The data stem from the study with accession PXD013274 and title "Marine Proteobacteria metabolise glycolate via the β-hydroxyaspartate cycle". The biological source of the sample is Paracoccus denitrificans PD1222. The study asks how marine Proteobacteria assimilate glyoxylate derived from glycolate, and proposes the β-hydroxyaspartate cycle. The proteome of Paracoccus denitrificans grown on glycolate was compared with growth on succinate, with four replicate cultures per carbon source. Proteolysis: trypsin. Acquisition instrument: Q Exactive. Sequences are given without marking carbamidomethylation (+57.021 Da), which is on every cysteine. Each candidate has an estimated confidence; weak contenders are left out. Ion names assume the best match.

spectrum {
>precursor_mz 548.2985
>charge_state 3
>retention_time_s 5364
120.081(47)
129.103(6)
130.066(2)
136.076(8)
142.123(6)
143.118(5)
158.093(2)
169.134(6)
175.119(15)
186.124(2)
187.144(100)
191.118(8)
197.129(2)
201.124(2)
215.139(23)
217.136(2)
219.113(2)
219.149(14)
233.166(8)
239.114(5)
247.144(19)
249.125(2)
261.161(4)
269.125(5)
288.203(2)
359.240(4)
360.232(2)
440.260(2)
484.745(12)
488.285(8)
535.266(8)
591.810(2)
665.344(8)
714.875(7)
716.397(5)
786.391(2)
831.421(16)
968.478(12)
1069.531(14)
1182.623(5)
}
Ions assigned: {"y1 +R": 175.119, "y2 +L": 288.203, "y3 +A": 359.240, "y4 +E": 488.285, "y6 +LD": 716.397, "y7 +D": 831.421, "y8 +H": 968.478, "y8++": 484.745, "y9 +T": 1069.531, "y9++": 535.266, "y10 +I": 1182.623, "y10++": 591.810, "y11++ +F": 665.344, "y12++ +V": 714.875, "b2 +TI": 215.139, "y1-NH3": 158.093, "b2-H2O": 197.129, "a2": 187.144, "VF-CO internal": 219.149, "FI-CO internal": 233.166, "TH internal": 239.114, "VF internal": 247.144, "FI internal": 261.161, "IVF internal": 360.232, "Imm-F": 120.081}
Ranking:
1. TIVFITHDLDEALR	0.99
PTMs: none; Molecular formula: C74H119N19O23; Precursor error: +0.6 ppm; Cleavages seen: 11 of 13; Measured neutral mass: 1641.874 Da; Order not shown by the fragments: T1-I2, L9-D10